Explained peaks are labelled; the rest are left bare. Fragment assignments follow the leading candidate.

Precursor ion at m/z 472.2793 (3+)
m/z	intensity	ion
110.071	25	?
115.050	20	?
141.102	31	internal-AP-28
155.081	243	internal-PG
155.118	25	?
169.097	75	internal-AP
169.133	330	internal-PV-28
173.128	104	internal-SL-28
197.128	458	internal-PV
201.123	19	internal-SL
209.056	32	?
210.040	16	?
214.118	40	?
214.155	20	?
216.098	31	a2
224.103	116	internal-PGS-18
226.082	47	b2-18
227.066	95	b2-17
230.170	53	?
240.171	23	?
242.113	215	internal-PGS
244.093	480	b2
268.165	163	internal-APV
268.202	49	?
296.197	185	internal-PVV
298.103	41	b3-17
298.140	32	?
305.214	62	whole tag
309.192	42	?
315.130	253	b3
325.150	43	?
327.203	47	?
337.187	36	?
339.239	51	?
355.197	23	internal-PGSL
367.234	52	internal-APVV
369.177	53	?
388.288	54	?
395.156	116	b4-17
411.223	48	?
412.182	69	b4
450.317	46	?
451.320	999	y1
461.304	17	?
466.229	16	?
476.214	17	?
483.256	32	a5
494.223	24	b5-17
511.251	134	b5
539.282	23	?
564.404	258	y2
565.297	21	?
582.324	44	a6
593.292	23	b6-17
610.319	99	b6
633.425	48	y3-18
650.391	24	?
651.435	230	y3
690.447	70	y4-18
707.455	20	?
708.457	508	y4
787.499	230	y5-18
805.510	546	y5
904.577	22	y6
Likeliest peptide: DQAPVVPGSLK[+304.2071]
Certainty: very high, 99%
Alternative assignments: none
Modifications: a TMTpro tag on K11
Molecular formula: C57[13C]7H108N14[15N]2O19
Matched intensity: 88%
Cleavages seen: 9 of 10
Measured neutral mass: 1413.816 Da
Order not shown by the fragments: D1-Q2

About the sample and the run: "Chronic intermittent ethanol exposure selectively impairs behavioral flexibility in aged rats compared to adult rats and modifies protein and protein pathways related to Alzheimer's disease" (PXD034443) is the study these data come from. The sample originates from Rattus norvegicus. Sample details: material: hippocampus; time: young adult (8 weeks old at start); tmt mix: ethanol gavage and water gavage rats; fraction: 19. The digestion used trypsin. Which instrument? Q Exactive HF.